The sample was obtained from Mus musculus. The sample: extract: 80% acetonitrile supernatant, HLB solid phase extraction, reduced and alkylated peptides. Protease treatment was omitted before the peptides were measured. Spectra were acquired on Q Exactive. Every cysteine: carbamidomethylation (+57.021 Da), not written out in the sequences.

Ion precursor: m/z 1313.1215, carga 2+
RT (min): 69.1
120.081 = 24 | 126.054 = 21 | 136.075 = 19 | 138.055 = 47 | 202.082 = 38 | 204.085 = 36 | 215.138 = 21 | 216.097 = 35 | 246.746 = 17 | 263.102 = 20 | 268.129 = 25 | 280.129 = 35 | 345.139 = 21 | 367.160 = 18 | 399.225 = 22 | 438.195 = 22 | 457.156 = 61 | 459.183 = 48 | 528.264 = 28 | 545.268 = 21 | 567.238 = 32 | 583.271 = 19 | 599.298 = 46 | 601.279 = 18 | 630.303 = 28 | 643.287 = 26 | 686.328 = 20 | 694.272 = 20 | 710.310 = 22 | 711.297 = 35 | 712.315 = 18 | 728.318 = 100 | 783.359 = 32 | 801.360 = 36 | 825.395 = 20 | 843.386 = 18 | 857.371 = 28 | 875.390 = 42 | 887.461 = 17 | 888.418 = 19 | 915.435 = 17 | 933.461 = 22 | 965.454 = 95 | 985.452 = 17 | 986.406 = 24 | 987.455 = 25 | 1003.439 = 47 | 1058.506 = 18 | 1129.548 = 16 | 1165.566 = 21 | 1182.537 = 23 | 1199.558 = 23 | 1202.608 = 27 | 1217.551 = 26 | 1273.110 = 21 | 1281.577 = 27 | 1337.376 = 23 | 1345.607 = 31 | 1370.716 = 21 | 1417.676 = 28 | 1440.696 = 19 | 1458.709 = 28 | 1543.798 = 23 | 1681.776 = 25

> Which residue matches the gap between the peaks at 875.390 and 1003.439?
It works out to 128.049, which fits glutamine (Q) (residue mass 128.059).

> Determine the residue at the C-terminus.
Phenylalanine (F).

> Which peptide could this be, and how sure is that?
  TNENPTAFQTLQLSDPSTIEASNF, probability 0.99

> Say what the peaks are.
120.081 (imm F) | 202.082 (internal SN) | 215.138 (internal TL) | 216.097 (b(2)) | 263.102 (y(2)-NH3) | 280.129 (y(2)) | 345.139 (b(3)) | 367.160 (y(3)) | 399.225 (internal PSTI) | 438.195 (y(4)) | 459.183 (b(4)) | 528.264 (internal PSTIE) | 545.268 (internal PTAFQ) | 567.238 (y(5)) | 599.298 (internal PSTIEA) | 710.310 (b(7)-H2O) | 711.297 (b(7)-NH3) | 728.318 (b(7)) | 857.371 (b(8)-H2O) | 875.390 (b(8)) | 965.454 (y(9)) | 986.406 (b(9)-NH3) | 1003.439 (b(9)) | 1199.558 (b(11)-H2O) | 1440.696 (b(13)-H2O) | 1458.709 (b(13))

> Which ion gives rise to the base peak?
At m/z 728.318: b(7), corresponding to the first 7 residues (TNENPTA), charge 1+.

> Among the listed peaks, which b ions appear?
b2, b3, b4, b7, b8, b9 and b13.

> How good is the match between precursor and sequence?
Since the calculated m/z is 1313.1194, the error works out to +1.6 ppm.